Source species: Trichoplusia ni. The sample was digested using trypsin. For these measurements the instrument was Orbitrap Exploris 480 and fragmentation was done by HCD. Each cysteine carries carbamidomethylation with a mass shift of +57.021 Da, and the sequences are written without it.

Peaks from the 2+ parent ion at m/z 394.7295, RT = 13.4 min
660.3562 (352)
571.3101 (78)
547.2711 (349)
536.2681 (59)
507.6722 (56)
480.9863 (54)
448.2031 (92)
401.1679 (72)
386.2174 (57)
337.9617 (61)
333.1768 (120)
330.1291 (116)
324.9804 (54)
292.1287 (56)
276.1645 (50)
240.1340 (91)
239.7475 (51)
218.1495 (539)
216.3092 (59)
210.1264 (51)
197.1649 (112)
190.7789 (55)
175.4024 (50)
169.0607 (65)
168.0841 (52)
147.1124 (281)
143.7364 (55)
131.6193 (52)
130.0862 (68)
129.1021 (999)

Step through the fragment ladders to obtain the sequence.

Charge 2+ and m/z 394.7295 put the neutral mass of the precursor at 787.444 Da.

The y-ion series, read from the C-terminus, with a start of 19.018 (water plus a proton):
y1 147.1124: +128.0946 = K
y2 218.1495: +71.0371 = A
y3 333.1768: +115.0273 = D
y4 448.2031: +115.0263 = D
y5 547.2711: +99.0680 = V
y6 660.3562: +113.0851 = L/I
How far from the last y ion to MH+? 128.10 = K

The sequence assigned to this spectrum is KIVDDAK, and its computed mass is 787.444 Da. Note that the steps do not separate L from I.

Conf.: very high
Peak identities: y(1)-H2O+ 129.1021 | y(1)-NH3+ 130.0862 | y(1)+ 147.1124 | y(2)+ 218.1495 | internal VDD 330.1291 | y(3)+ 333.1768 | p-NH3++ 386.2174 | internal VDDA 401.1679 | y(4)+ 448.2031 | y(5)+ 547.2711 | b(5)+ 571.3101 | y(6)+ 660.3562